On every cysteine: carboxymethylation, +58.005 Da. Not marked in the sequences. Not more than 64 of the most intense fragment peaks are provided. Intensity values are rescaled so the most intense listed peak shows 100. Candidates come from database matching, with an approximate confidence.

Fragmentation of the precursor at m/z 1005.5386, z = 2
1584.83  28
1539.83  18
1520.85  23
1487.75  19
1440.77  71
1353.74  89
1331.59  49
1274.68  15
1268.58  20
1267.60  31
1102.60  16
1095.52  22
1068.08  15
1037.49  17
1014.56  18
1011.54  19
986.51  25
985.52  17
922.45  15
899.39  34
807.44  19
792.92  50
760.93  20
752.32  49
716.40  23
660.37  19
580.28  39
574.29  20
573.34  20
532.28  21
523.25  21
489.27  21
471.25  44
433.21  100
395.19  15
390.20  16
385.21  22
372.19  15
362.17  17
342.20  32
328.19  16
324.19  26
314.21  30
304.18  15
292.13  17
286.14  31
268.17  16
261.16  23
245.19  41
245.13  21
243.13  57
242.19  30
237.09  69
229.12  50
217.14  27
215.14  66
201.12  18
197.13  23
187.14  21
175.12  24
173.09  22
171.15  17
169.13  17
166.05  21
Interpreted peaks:
ion	m/z
y2	261.16
y3	390.20
y4	489.27
y6	716.40
y9	1014.56
y12	1353.74
y13	1440.77
y14	1539.83
b2	243.13
b3	342.20
b4	471.25
y3-H2O	372.19
b3-H2O	324.19
a2	215.14
a3	314.21
VEV internal	328.19
Top hit: ELVEVSPLENAIQVVENK
Chance of being right: 0.99
Molecular formula: C88H148N22O31
Calculated mass: 2009.0681 Da
Error: -2.7 ppm
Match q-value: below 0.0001
Precursor neutral mass: 2009.063 Da
Order not shown by the fragments: E1-L2, P7-E9, N10-I12, Q13-V14, N17-K18

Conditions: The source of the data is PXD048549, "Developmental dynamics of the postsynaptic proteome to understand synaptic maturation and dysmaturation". Species in the dataset: Callithrix jacchus and Mus musculus. Experimental condition: health: normal; time: adult; extract: postsynaptic density fraction. Digestion was done with trypsin. Acquisition details: instrument Q Exactive HF-X, fragmentation HCD.